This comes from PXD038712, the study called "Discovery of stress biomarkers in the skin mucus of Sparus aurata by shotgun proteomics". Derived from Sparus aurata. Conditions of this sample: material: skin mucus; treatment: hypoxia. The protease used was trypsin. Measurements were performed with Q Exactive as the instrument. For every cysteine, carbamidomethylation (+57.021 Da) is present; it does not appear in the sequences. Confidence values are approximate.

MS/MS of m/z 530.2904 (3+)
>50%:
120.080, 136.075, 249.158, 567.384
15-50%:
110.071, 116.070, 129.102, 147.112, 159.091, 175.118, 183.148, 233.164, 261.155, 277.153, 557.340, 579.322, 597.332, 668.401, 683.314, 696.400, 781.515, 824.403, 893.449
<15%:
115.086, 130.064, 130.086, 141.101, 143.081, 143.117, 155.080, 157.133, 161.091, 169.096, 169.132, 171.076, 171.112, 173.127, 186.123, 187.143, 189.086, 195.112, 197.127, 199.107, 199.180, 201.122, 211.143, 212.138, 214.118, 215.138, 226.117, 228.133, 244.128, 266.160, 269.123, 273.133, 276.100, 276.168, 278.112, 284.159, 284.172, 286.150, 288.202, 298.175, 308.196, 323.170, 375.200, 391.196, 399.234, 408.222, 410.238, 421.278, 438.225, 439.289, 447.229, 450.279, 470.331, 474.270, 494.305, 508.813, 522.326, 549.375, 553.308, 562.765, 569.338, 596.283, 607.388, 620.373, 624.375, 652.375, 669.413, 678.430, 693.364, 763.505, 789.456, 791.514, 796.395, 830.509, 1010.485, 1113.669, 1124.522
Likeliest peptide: ERLPTVPLSGMFNK [very high, 99%]
Formula: C71H117N19O20S | Mass error: +3.2 ppm | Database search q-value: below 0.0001 | Measured neutral mass: 1587.849 Da | Order taken from the database: E1-R2, P4-T5, G10-M11
Labelled peaks:
imm F 120.08
y1-H2O 129.10
y1-NH3 130.09
y1 147.11
y2-NH3 244.13
y2 261.16
b2-NH3 269.12
int. SGM 276.10
b2 286.15
int. PTV 298.18
y3-NH3 391.20
b3 399.23
y3 408.22
y8-H2O^2 438.23
y8^2 447.23
a5 569.34
b5-H2O 579.32
y5 596.28
b5 597.33
a6 668.40
y6 683.31
b6 696.40
y7 796.40
y8 893.45
Looks chimeric with: FINVPPQIALPLHK/3 at m/z 529.65, with y2 284.17, b3 375.20, b4 474.27, y4 494.31, y5 607.39, y6 678.43, y7 791.51, y10 1113.67